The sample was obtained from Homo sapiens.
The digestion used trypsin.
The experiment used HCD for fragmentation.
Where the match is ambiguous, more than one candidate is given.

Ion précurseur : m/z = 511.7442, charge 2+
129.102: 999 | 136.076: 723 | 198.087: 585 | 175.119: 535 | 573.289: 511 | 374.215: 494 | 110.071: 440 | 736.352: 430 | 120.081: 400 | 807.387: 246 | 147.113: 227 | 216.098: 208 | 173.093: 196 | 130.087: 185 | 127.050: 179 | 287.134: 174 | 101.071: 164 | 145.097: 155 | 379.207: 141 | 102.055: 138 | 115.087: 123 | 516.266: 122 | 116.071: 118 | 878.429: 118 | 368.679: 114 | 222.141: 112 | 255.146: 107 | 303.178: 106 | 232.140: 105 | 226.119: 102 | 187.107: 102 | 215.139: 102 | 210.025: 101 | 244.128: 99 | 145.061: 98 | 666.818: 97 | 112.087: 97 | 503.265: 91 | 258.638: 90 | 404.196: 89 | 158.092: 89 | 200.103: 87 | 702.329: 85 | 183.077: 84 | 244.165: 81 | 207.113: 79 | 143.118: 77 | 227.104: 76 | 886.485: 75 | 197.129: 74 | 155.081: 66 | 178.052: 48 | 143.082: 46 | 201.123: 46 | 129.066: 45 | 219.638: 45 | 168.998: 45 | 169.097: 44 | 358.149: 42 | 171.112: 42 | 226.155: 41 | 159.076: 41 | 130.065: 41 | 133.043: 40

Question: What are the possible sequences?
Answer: {"[Carbamyl]-TAAYGHFGR": "99%"}

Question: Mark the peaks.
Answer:
m/z 110.07: imm(H)
m/z 112.09: imm(R-NH3)
m/z 115.09: internal-AA-CO
m/z 120.08: imm(F)
m/z 136.08: imm(Y)
m/z 143.08: internal-AA
m/z 145.06: b1
m/z 158.09: y1-NH3
m/z 175.12: y1
m/z 198.09: b2-H2O
m/z 216.10: b2
m/z 232.14: y2
m/z 258.64: y4++
m/z 287.13: b3
m/z 358.15: internal-YGH
m/z 368.68: y6++
m/z 379.21: y3
m/z 404.20: y7++
m/z 516.27: y4
m/z 573.29: y5
m/z 736.35: y6
m/z 807.39: y7
m/z 878.43: y8

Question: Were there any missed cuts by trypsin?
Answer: Missed cleavages: none.